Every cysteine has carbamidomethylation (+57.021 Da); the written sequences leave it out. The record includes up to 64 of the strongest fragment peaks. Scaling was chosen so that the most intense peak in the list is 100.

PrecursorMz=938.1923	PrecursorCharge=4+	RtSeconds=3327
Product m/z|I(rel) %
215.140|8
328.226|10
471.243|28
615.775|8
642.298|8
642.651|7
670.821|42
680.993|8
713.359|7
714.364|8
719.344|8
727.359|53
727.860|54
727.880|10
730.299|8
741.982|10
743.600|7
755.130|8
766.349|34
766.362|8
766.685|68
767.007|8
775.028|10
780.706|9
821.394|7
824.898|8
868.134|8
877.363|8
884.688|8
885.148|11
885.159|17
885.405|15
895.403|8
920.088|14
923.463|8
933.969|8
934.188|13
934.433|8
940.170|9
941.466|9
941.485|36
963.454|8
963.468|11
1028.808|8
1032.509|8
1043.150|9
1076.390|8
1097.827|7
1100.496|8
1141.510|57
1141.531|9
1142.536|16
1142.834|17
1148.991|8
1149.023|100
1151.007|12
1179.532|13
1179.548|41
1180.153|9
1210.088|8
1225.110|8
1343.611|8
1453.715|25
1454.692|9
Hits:
* TILPVFHCDQEIPCNPCSTVCPQELIHIDEK, weak
Precursor neutral mass: 3748.740 Da
Fragment ions: 215.140 -> b2, 328.226 -> b3, 642.651 -> y16+++, 670.821 -> b11++, 727.359 -> b12++, 727.860 -> b12++ isotope, 766.349 -> y19+++, 766.685 -> y19+++ isotope, 963.454 -> y16++, 1100.496 -> y18++, 1141.510 -> y28+++, 1149.023 -> y19++, 1453.715 -> b12

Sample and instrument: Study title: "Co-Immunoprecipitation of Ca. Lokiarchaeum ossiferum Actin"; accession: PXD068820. Species: Candidatus Lokiarchaeum ossiferum. Sample conditions: material: formaldehyde-crosslinked cell lysate; treatment: IgG beads (control); extract: immunoprecipitation, on-bead digest. Protein cleavage by trypsin. Acquisition instrument: timsTOF HT.